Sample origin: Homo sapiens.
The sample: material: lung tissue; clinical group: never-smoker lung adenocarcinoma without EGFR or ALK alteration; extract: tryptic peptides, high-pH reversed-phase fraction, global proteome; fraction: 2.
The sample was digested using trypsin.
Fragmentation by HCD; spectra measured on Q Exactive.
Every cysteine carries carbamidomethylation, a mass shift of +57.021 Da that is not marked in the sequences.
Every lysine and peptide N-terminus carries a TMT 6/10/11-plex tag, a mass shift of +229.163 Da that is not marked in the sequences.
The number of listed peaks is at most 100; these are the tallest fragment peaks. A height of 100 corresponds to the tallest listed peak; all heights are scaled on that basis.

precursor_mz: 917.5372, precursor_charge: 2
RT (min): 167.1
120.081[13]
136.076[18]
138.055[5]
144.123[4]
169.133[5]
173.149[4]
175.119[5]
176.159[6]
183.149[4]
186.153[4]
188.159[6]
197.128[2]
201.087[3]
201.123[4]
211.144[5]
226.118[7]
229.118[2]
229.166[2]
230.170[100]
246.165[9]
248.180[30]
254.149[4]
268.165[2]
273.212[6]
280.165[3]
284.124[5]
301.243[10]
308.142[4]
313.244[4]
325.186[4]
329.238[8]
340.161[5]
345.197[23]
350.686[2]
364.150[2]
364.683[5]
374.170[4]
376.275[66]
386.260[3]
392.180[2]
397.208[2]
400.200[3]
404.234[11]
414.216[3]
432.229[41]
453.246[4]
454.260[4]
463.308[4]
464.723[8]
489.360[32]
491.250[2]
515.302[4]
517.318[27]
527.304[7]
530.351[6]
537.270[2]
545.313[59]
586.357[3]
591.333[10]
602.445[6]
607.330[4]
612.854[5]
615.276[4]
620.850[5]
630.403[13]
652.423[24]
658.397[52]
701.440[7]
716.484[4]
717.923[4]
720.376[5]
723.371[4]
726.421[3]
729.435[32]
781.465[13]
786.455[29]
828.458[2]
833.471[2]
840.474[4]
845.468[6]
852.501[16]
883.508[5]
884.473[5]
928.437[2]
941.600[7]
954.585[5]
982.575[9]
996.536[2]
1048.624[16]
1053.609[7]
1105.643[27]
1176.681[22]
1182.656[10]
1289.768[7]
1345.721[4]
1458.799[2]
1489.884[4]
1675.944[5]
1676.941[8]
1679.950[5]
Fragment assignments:
230.170 → cleaved tag
376.275 → y1
545.313 → b3
658.397 → b4
432.229 → b2
489.360 → y2
729.435 → b5
786.455 → b6
517.318 → a3
1105.643 → y8
652.423 → y3
345.197 → b1
1176.681 → y9
136.076 → Imm-Y
852.501 → y5
1048.624 → y7
781.465 → y4
630.403 → a4
404.234 → a2
1182.656 → b10
982.575 → b8
226.118 → internal-AGP
1053.609 → b9
1289.768 → y10
527.304 → b3-H2O
701.440 → a5
169.133 → internal-PV-CO
883.508 → b7
954.585 → a8
325.186 → internal-AGPV
254.149 → internal-GPV
201.123 → internal-SL
1489.884 → y12
1345.721 → b11
414.216 → b2-H2O
201.087 → internal-AE
397.208 → internal-PVAE
268.165 → internal-PVA
197.128 → internal-PV
1458.799 → b12
364.150 → internal-AEY
Putative peptide: DSLLAGPVAEYLK, probability 0.99
Calculated monoisotopic mass: 1833.0653 Da | Precursor error: -3.0 ppm | Cleavages seen: 12 of 12 | Protein: Adenylyl cyclase-associated protein 1 (CAP1, Q01518) | Neutral mass: 1833.060 Da | Termini: one end was not made by the enzyme